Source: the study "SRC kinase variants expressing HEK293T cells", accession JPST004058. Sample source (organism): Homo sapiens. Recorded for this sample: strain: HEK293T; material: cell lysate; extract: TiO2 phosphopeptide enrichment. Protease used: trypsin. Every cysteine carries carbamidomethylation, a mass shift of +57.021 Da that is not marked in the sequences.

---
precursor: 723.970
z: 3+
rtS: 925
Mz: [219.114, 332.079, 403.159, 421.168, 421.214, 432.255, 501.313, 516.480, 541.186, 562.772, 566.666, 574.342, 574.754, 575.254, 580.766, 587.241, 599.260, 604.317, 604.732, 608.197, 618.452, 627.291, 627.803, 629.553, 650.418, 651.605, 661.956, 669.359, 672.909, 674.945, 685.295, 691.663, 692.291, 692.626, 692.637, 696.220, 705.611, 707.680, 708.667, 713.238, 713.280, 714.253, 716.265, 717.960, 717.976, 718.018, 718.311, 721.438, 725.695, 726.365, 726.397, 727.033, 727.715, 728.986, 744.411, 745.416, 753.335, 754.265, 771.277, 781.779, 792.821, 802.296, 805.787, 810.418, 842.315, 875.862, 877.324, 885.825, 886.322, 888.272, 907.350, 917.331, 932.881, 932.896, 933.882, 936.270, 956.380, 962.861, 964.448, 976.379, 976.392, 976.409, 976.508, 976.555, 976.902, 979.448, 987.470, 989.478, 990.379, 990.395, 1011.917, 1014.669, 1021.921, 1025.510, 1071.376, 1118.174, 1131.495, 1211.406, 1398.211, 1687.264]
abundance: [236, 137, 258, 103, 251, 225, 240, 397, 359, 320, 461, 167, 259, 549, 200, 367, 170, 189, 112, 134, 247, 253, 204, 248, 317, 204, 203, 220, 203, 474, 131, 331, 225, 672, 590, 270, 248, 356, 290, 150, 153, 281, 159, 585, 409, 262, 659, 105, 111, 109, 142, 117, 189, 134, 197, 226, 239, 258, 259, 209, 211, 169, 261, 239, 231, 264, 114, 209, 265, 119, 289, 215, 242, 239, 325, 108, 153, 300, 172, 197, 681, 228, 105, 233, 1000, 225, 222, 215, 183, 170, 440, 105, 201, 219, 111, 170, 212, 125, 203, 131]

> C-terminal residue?
Lysine (K).

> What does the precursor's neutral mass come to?
In daltons, 2168.888, from (m/z − 1.00728) × 3.

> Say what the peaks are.
y5 (501.313); y10 (987.470); y11++ (562.772); y12++ (627.291); y14++ (753.335); y17++ (932.881); y18++ (976.392); y19++ (1011.917); y19+++ (674.945); b2 (219.114); b4 (421.168); b7 (802.296); b8 (917.331); b12++ (714.253); b13++ (771.277); b16++ (885.825); b18++ (962.861); y8-NH3 (726.365); b4-H2O (403.159); b16-NH3++ (877.324); precursor-H2O+++ (717.960); b16++ isotope (886.322)

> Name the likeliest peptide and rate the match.
FASDDEHDEHDENGATGPVK [almost certain]